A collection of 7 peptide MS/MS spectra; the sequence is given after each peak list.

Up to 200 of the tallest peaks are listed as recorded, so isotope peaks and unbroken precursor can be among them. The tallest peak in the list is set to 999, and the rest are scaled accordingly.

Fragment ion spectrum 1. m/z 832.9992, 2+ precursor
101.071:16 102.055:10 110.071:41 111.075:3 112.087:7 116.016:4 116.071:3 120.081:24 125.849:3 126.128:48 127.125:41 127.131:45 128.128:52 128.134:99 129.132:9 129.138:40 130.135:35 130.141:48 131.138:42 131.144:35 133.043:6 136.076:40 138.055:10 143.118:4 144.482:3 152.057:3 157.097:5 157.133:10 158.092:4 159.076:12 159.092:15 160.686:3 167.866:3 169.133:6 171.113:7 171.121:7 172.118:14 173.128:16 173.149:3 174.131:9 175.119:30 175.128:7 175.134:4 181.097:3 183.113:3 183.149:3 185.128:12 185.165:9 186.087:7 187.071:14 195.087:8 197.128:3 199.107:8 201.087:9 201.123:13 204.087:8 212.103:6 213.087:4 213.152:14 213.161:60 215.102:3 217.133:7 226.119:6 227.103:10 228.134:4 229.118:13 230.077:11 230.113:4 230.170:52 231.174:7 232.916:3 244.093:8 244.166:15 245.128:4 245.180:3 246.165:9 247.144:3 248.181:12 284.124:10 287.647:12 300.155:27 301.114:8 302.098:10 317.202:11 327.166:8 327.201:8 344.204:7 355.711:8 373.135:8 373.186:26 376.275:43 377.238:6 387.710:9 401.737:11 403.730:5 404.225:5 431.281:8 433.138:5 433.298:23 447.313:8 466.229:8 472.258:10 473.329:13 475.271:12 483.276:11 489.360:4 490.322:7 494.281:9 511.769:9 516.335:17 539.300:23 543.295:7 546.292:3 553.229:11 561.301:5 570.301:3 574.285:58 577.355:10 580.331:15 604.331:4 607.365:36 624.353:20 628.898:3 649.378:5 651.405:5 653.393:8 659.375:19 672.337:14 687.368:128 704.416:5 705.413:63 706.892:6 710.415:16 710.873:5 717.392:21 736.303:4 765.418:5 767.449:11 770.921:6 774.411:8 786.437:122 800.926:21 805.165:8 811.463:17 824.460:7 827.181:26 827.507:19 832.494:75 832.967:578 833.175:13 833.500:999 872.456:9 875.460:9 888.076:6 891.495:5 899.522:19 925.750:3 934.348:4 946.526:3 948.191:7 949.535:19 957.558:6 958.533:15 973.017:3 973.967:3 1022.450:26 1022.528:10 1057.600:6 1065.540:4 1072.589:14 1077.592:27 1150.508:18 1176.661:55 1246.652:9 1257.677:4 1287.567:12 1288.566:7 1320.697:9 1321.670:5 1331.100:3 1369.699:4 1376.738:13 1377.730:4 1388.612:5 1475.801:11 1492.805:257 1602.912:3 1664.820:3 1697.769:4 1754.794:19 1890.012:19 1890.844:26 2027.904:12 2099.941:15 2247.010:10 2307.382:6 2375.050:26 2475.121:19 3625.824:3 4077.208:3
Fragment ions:
| m/z | ion |
|---|---|
| 110.071 | immonium H |
| 111.075 | immonium H M+1 |
| 126.128 | reporter ion |
| 127.125 | reporter ion |
| 127.131 | reporter ion |
| 128.128 | reporter ion |
| 128.134 | reporter ion |
| 129.132 | reporter ion |
| 129.138 | reporter ion |
| 130.135 | reporter ion |
| 130.141 | reporter ion |
| 131.138 | reporter ion |
| 131.144 | reporter ion |
| 133.043 | immonium C(cam) |
| 230.170 | tag ion |
| 231.174 | tag ion M+1 |
| 376.275 | y1 |
| 489.360 | y2 |
| 649.378 | y3 |
| 651.405 | b5-18 |
| 786.437 | y4 |
| 899.522 | y5 |
| 1176.661 | b9 |
Best hit: (tmt)-VVSPGPLHC(cam)LK(tmt)
Assignment confidence: high, 90%
Calculated mass: 1663.9849 Da
Protein match: Solute carrier family 25 member 36 (SLC25A36, Q96CQ1)
Residues: 59-69

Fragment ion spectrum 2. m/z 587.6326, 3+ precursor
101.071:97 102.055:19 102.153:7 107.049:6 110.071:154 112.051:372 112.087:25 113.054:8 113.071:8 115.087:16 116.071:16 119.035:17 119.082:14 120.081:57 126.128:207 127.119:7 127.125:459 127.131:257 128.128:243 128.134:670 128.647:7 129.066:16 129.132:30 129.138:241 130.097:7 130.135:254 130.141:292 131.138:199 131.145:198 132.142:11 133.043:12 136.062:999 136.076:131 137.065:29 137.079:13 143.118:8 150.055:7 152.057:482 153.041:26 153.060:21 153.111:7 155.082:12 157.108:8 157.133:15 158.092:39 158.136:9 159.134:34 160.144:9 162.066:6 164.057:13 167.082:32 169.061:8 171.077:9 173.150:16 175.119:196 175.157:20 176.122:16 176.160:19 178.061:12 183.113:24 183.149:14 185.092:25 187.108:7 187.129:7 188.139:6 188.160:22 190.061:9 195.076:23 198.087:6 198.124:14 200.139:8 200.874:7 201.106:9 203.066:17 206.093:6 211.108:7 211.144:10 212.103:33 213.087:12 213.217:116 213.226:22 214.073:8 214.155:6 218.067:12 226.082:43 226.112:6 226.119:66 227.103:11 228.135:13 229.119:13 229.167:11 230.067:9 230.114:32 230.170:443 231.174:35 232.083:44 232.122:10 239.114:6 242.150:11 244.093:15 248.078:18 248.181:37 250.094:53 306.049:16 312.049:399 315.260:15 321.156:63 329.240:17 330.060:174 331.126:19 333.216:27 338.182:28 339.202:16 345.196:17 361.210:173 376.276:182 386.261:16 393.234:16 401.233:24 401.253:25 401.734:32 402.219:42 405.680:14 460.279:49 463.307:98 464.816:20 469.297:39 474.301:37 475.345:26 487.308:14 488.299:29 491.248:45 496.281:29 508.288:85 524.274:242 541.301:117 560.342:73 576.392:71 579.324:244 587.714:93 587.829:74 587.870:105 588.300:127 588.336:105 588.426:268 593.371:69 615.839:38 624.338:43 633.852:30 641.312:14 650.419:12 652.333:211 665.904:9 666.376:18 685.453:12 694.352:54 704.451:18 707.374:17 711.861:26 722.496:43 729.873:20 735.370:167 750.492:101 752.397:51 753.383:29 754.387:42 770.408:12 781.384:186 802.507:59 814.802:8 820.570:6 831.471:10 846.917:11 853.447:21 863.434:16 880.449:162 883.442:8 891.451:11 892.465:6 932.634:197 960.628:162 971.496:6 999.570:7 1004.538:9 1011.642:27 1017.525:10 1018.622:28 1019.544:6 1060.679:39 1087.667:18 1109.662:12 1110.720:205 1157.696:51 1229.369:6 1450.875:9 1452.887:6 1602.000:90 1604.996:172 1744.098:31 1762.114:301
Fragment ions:
| m/z | ion |
|---|---|
| 101.071 | immonium Q |
| 112.087 | immonium R-17 |
| 126.128 | reporter ion |
| 127.119 | reporter ion |
| 127.125 | reporter ion |
| 127.131 | reporter ion |
| 128.128 | reporter ion |
| 128.134 | reporter ion |
| 129.132 | reporter ion |
| 129.138 | reporter ion |
| 130.135 | reporter ion |
| 130.141 | reporter ion |
| 131.138 | reporter ion |
| 131.145 | reporter ion |
| 132.142 | reporter ion M+1 |
| 136.076 | immonium Y |
| 137.079 | immonium Y M+1 |
| 157.108 | y1-18 |
| 158.092 | y1-17 |
| 175.119 | y1 |
| 176.122 | y1 M+1 |
| 230.170 | tag ion |
| 231.174 | tag ion M+1 |
| 242.150 | int(AGL) |
| 244.093 | int(DAG) |
| 321.156 | y2-17 |
| 331.126 | int(SDAG) |
| 333.216 | a1 |
| 338.182 | y2 |
| 361.210 | b1 |
| 496.281 | a2 |
| 508.288 | y4 |
| 524.274 | b2 |
| 579.324 | y5 |
| 624.338 | a3 |
| 652.333 | b3 |
| 694.352 | y6 |
| 735.370 | b4-18 |
| 753.383 | b4 |
| 781.384 | y7 |
| 863.434 | b5-18 |
| 880.449 | y8 |
Best hit: (tmt)-MYQTQVSDAGLYR
Assignment confidence: very high, 99%
Calculated mass: 1759.8766 Da
Protein match: Prostaglandin F2 receptor negative regulator (PTGFRN, Q9P2B2)
Residues: 642-654

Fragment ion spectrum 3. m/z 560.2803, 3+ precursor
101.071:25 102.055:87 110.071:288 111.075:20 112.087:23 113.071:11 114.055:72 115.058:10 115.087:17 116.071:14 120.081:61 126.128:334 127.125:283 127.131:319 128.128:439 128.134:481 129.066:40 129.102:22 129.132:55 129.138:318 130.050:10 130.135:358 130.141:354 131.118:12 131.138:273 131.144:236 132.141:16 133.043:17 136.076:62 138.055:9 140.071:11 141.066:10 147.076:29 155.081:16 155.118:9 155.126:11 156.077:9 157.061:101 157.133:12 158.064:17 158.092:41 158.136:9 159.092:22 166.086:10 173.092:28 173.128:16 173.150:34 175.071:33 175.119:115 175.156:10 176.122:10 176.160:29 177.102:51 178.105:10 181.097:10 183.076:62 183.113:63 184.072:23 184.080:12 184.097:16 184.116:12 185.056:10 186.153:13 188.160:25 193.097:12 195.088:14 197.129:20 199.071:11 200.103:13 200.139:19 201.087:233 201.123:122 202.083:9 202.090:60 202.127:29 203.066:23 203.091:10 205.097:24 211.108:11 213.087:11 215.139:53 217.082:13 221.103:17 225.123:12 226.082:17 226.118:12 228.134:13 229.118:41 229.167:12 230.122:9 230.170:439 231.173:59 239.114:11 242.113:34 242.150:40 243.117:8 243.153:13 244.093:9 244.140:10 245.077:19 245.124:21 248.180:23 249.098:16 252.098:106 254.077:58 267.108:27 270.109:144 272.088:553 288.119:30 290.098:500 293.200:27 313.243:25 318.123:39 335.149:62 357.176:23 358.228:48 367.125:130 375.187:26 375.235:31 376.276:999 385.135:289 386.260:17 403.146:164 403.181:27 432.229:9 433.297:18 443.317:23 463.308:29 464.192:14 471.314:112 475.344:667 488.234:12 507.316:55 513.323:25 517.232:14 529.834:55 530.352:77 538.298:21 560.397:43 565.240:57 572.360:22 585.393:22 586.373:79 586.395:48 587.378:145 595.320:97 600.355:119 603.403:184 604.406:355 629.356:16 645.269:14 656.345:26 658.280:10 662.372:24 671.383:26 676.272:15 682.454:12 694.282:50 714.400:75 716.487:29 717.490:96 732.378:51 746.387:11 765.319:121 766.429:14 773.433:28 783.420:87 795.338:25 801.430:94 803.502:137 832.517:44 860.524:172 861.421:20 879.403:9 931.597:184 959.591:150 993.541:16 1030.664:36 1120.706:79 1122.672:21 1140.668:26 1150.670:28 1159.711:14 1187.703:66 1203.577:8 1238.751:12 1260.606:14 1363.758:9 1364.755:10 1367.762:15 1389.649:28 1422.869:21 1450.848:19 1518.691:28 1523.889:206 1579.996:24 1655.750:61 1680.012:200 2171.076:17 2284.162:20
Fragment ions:
| m/z | ion |
|---|---|
| 102.055 | immonium E |
| 112.087 | immonium R-17 |
| 126.128 | reporter ion |
| 127.125 | reporter ion |
| 127.131 | reporter ion |
| 128.128 | reporter ion |
| 128.134 | reporter ion |
| 129.132 | reporter ion |
| 129.138 | reporter ion |
| 130.135 | reporter ion |
| 130.141 | reporter ion |
| 131.138 | reporter ion |
| 131.144 | reporter ion |
| 132.141 | reporter ion M+1 |
| 133.043 | immonium C(cam) |
| 158.092 | y1-17 |
| 175.119 | y1 |
| 176.122 | y1 M+1 |
| 230.170 | tag ion |
| 231.173 | tag ion M+1 |
| 318.123 | y2-17 |
| 335.149 | y2 |
| 358.228 | b2 |
| 443.317 | a3 |
| 464.192 | y3 |
| 471.314 | b3 |
| 565.240 | y4 |
| 572.360 | a4 |
| 600.355 | b4 |
| 676.272 | y5-18 |
| 694.282 | y5 |
| 714.400 | b5 |
| 765.319 | y6 |
| 773.433 | a6 |
| 783.420 | b6-18 |
| 801.430 | b6 |
Best hit: (tmt)-AGLENSLAETEC(cam)R
Assignment confidence: high, 90%
Calculated mass: 1677.8195 Da
Protein match: Keratin, type I cytoskeletal 15 (KRT15, P19012)
Residues: 344-356

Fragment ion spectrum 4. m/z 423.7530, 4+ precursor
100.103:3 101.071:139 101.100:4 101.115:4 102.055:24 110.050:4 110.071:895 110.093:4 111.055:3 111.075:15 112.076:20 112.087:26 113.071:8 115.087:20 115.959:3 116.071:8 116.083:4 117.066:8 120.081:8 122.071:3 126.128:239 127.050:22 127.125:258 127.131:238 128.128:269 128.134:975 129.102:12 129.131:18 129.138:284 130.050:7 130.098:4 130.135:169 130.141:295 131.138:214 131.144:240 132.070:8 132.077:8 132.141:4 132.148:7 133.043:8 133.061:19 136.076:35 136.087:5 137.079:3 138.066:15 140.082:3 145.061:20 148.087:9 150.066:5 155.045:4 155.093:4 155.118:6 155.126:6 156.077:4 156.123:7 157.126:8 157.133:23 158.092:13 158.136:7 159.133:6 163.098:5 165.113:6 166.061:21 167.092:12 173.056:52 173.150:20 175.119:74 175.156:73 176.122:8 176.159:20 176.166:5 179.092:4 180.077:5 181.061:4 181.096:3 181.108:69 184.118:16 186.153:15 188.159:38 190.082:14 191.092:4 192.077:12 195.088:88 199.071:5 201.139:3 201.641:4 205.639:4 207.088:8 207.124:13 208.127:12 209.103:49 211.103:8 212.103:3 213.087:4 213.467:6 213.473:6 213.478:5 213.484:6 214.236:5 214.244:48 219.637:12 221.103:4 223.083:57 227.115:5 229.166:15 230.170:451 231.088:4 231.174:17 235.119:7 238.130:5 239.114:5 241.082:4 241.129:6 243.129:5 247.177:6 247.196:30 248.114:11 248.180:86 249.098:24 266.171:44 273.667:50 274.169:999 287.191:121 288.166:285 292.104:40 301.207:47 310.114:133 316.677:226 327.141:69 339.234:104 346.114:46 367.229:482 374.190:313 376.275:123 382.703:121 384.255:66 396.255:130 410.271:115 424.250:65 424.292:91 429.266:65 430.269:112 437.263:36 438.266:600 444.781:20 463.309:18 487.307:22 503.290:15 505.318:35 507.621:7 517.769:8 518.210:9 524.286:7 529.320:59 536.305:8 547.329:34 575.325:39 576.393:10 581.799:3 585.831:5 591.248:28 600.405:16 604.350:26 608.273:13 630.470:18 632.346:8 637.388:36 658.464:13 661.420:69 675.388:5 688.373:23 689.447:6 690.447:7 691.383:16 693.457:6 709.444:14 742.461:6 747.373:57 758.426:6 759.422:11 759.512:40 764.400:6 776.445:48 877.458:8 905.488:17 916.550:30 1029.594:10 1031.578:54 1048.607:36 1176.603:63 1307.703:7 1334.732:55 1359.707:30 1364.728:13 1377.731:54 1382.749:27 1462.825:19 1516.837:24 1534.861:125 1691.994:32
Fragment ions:
| m/z | ion |
|---|---|
| 102.055 | immonium E |
| 112.087 | immonium R-17 |
| 126.128 | reporter ion |
| 127.125 | reporter ion |
| 127.131 | reporter ion |
| 128.128 | reporter ion |
| 128.134 | reporter ion |
| 129.131 | reporter ion |
| 129.138 | reporter ion |
| 130.135 | reporter ion |
| 130.141 | reporter ion |
| 131.138 | reporter ion |
| 131.144 | reporter ion |
| 230.170 | tag ion |
| 231.174 | tag ion M+1 |
| 301.207 | b1 |
| 376.275 | y1 |
| 487.307 | y2-18 |
| 505.318 | y2 |
| 517.769 | y6(2+) |
| 585.831 | b6-17(2+) |
| 630.470 | a2 |
| 658.464 | b2 |
| 661.420 | y3 |
| 759.422 | y4-17 |
| 759.512 | a3 |
| 776.445 | y4 |
| 905.488 | y5 |
| 916.550 | b4 |
| 1031.578 | b5 |
| 1691.994 | precursor |
Best hit: (tmt)-AK(tmt)EEDREK(tmt)
Assignment confidence: high, 90%
Calculated mass: 1690.9822 Da
Protein match: Calpastatin (CAST, P20810)
Residues: 462-469

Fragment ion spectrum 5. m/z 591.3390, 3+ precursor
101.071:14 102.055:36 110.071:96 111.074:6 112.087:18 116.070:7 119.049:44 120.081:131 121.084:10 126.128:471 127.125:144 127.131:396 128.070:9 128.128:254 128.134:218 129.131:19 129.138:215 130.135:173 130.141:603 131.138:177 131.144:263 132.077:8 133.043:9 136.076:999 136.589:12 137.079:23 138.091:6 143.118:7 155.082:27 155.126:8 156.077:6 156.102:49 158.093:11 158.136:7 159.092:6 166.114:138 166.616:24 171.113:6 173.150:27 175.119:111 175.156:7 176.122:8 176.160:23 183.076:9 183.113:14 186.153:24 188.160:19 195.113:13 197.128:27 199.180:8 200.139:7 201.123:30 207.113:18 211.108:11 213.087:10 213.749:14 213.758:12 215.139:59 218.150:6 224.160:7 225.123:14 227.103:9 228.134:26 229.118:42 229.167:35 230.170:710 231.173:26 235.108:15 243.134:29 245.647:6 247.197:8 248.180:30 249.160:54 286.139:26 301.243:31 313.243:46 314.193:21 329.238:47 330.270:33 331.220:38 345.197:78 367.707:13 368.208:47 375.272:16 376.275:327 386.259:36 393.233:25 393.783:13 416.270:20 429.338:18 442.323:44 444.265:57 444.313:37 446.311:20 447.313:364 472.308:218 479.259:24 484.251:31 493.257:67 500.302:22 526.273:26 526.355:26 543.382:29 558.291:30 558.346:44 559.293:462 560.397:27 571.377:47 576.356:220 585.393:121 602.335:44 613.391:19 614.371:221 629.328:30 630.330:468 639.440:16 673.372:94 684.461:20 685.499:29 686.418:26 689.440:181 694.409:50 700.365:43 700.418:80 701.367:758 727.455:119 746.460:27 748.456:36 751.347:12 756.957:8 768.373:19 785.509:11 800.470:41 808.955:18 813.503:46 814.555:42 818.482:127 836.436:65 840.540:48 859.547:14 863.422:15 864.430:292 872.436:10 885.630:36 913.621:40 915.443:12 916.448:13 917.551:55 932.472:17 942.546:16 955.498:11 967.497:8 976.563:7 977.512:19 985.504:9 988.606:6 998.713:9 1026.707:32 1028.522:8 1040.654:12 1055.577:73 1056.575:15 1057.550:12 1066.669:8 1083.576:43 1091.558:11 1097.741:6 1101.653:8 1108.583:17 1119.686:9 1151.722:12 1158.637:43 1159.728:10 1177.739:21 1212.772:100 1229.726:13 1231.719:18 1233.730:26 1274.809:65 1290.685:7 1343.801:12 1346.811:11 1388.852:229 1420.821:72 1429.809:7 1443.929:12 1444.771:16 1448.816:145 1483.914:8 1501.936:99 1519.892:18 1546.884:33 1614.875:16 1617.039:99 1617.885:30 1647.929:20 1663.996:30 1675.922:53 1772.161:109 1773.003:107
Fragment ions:
| m/z | ion |
|---|---|
| 101.071 | immonium Q |
| 112.087 | immonium R-17 |
| 120.081 | immonium F |
| 121.084 | immonium F M+1 |
| 126.128 | reporter ion |
| 127.125 | reporter ion |
| 127.131 | reporter ion |
| 128.128 | reporter ion |
| 128.134 | reporter ion |
| 129.131 | reporter ion |
| 129.138 | reporter ion |
| 130.135 | reporter ion |
| 130.141 | reporter ion |
| 131.138 | reporter ion |
| 131.144 | reporter ion |
| 158.093 | y1-17 |
| 166.114 | y2(2+) |
| 166.616 | y2(2+) M+1 |
| 175.119 | y1 |
| 176.122 | y1 M+1 |
| 230.170 | tag ion |
| 231.173 | tag ion M+1 |
| 301.243 | a1 |
| 314.193 | y2-17 |
| 329.238 | b1 |
| 331.220 | y2 |
| 442.323 | b2 |
| 526.273 | y4-17 |
| 614.371 | b4 |
| 727.455 | b5 |
| 768.373 | y6-17 |
| 840.540 | b6 |
| 915.443 | y7-17 |
| 916.448 | y7-17 M+1 |
| 932.472 | y7 |
| 1028.522 | y8-17 |
| 1101.653 | b8 |
| 1158.637 | y9 |
Best hit: (tmt)-VLGDLIFNQPDRR
Assignment confidence: high, 90%
Calculated mass: 1770.9944 Da
Protein match: Dephospho-CoA kinase domain-containing protein (DCAKD, Q8WVC6)
Residues: 68-80

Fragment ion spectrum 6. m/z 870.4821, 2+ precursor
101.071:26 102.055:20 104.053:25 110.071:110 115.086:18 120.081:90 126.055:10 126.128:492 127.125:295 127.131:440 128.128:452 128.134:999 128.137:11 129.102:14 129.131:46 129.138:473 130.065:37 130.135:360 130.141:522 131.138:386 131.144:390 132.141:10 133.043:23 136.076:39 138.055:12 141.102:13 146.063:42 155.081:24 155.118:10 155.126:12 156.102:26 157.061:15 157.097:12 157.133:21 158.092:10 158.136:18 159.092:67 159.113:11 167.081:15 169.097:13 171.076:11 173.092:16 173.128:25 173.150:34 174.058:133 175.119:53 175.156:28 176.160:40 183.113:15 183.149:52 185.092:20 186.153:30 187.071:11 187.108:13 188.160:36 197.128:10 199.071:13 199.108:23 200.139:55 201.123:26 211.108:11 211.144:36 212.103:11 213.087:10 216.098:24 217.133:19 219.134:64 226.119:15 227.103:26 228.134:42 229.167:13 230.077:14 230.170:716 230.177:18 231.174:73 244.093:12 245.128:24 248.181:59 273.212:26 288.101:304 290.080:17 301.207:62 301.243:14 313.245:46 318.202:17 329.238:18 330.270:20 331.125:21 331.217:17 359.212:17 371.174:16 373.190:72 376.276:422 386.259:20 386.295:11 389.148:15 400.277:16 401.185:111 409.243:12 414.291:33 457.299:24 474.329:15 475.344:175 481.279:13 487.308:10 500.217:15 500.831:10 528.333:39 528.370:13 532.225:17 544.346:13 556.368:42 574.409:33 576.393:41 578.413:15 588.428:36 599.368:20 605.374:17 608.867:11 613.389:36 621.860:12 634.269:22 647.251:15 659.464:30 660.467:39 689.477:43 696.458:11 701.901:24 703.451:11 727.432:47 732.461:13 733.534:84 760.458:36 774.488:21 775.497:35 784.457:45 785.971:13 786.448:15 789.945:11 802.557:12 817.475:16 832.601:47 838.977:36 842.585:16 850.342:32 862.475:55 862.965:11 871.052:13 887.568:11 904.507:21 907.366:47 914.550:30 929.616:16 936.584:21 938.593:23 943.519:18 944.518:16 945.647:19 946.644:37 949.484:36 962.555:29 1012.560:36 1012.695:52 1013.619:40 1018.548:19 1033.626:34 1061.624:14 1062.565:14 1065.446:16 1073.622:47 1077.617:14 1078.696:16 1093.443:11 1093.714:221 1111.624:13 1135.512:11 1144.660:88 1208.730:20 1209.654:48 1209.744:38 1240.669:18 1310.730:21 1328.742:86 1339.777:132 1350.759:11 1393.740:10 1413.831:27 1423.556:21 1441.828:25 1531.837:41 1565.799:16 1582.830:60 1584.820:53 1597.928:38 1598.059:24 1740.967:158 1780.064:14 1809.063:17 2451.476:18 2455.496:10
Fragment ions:
| m/z | ion |
|---|---|
| 104.053 | immonium M |
| 120.081 | immonium F |
| 126.128 | reporter ion |
| 127.125 | reporter ion |
| 127.131 | reporter ion |
| 128.128 | reporter ion |
| 128.134 | reporter ion |
| 128.137 | reporter ion |
| 129.131 | reporter ion |
| 129.138 | reporter ion |
| 130.135 | reporter ion |
| 130.141 | reporter ion |
| 131.138 | reporter ion |
| 131.144 | reporter ion |
| 132.141 | reporter ion M+1 |
| 146.063 | a1 |
| 174.058 | b1 |
| 230.170 | tag ion |
| 231.174 | tag ion M+1 |
| 288.101 | b2 |
| 373.190 | a3 |
| 376.276 | y1 |
| 401.185 | b3 |
| 532.225 | b4 |
| 647.251 | b5 |
| 733.534 | y2 |
| 832.601 | y3 |
| 929.616 | y4-17 |
| 946.644 | y4 |
| 1093.714 | y5 |
| 1208.730 | y6 |
| 1339.777 | y7 |
Best hit: (ac)-MNIMDFNVK(tmt)K(tmt)
Assignment confidence: very high, 99%
Calculated mass: 1738.9516 Da
Protein match: Endophilin-B1 (SH3GLB1, Q9Y371)
Residues: 1-10

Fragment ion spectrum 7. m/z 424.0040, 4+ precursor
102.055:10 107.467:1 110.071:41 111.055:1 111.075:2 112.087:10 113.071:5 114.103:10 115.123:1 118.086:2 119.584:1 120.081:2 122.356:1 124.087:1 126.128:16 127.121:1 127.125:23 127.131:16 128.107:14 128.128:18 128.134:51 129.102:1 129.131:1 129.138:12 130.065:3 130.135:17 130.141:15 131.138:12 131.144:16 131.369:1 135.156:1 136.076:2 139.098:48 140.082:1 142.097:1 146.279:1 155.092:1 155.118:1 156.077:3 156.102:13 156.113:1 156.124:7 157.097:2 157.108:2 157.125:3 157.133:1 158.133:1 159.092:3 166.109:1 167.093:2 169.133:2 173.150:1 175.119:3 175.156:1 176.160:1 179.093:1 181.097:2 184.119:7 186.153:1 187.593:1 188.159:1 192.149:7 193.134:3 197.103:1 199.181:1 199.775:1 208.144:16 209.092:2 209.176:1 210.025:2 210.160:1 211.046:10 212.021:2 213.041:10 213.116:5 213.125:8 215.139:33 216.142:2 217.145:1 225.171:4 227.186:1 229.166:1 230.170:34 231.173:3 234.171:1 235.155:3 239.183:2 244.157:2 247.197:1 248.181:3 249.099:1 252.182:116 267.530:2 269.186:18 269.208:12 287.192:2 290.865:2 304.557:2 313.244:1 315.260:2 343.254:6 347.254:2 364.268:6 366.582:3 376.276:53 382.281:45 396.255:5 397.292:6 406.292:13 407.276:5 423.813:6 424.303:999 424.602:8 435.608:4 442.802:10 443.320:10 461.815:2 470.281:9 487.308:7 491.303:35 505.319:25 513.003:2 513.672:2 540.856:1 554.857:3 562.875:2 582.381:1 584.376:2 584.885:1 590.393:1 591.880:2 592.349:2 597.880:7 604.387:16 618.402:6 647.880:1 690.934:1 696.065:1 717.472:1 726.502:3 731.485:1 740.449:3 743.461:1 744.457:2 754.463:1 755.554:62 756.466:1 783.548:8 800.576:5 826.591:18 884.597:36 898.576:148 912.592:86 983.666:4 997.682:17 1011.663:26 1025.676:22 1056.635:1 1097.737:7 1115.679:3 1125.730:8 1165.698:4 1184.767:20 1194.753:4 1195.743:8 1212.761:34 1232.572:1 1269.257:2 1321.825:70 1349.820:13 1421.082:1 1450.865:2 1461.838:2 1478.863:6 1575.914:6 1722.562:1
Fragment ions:
| m/z | ion |
|---|---|
| 102.055 | immonium E |
| 110.071 | immonium H |
| 111.075 | immonium H M+1 |
| 112.087 | immonium R-17 |
| 118.086 | y1 |
| 126.128 | reporter ion |
| 127.121 | reporter ion |
| 127.125 | reporter ion |
| 127.131 | reporter ion |
| 128.128 | reporter ion |
| 128.134 | reporter ion |
| 129.131 | reporter ion |
| 129.138 | reporter ion |
| 130.135 | reporter ion |
| 130.141 | reporter ion |
| 131.138 | reporter ion |
| 131.144 | reporter ion |
| 159.092 | immonium W |
| 215.139 | y2 |
| 216.142 | y2 M+1 |
| 230.170 | tag ion |
| 231.173 | tag ion M+1 |
| 461.815 | b4-17(2+) |
| 554.857 | b5-17(2+) |
| 597.880 | b6-18(2+) |
| 726.502 | b2-17 |
| 1097.737 | a5 |
| 1125.730 | b5 |
| 1184.767 | a6 |
| 1194.753 | b6-18 |
| 1195.743 | b6-17 |
| 1212.761 | b6 |
| 1321.825 | a7 |
| 1349.820 | b7 |
| 1450.865 | a8 |
| 1461.838 | b8-17 |
| 1478.863 | b8 |
| 1575.914 | b9 |
Best hit: (tmt)-RK(tmt)PVWSHEPV
Assignment confidence: high, 90%
Calculated mass: 1691.9877 Da
Protein match: Enoyl-CoA hydratase domain-containing protein 3, mitochondrial (ECHDC3, Q96DC8)
Residues: 294-303

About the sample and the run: Taxon: Homo sapiens. The digesting enzyme was trypsin. What were the spectra measured on? Q Exactive HF-X. Where isotope peaks gave a fragment's charge, it was converted to its singly charged m/z.